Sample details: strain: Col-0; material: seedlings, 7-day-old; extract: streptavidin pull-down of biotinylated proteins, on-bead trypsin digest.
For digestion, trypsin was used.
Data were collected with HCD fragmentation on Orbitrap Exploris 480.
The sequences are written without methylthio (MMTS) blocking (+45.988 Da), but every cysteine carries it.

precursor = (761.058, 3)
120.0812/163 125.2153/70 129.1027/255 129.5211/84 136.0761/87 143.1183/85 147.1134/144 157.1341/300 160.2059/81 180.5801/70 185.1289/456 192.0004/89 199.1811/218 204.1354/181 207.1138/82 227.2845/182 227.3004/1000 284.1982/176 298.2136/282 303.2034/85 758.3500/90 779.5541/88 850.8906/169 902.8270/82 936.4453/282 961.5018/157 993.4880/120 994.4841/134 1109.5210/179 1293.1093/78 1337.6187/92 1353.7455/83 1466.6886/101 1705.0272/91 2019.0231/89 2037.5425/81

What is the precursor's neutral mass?
Mass (neutral) 2280.152 Da, computed as (m/z − 1.00728) × 3.

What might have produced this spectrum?
ALIIGISFEDIDFDKDDAVGK (0.99)

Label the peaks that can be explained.
147.1134 = y1; 204.1354 = y2; 303.2034 = y3; 994.4841 = y9; 1109.5210 = y10; 1337.6187 = y12; 850.8906 = y15 2+; 185.1289 = b2; 298.2136 = b3; 129.1027 = y1-H2O; 157.1341 = a2; 284.1982 = internal IIG; 120.0812 = imm. F

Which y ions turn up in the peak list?
y1, y2, y3, y9, y10, y12 and y15.

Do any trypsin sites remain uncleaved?
Uncut after K15; total 1.

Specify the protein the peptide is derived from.
Sodium/calcium exchanger NCL (NCL, Q8L636), residues 326 to 346; it is shared, with other genes numbering 1.

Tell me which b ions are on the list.
b2 and b3.